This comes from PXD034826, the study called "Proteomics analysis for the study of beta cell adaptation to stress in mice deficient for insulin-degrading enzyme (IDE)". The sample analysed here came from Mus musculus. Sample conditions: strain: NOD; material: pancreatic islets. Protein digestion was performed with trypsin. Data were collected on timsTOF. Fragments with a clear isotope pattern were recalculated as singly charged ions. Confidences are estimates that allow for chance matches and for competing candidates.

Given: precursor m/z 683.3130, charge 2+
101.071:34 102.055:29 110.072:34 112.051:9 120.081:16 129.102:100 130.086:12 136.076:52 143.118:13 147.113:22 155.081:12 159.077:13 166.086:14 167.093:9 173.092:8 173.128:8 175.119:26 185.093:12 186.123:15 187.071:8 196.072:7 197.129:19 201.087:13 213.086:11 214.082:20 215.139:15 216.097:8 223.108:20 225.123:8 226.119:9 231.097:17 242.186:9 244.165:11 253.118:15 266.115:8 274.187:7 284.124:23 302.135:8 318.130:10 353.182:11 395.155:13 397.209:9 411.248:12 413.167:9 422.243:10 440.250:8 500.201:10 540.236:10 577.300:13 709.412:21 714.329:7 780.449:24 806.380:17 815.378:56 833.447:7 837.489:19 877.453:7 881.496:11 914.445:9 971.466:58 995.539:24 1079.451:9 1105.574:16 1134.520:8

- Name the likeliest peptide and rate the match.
  1. GSSYGVTSTESYK (99%)

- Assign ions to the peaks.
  {"y1": 147.113, "y3": 397.209, "y6": 714.329, "y7": 815.378, "y8": 914.445, "y9": 971.466, "y10": 1134.520, "b4": 395.155, "y1-H2O": 129.102, "y1-NH3": 130.086, "b3-H2O": 214.082, "STE internal": 318.130, "immonium E": 102.055, "immonium Y": 136.076}

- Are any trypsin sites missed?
  No.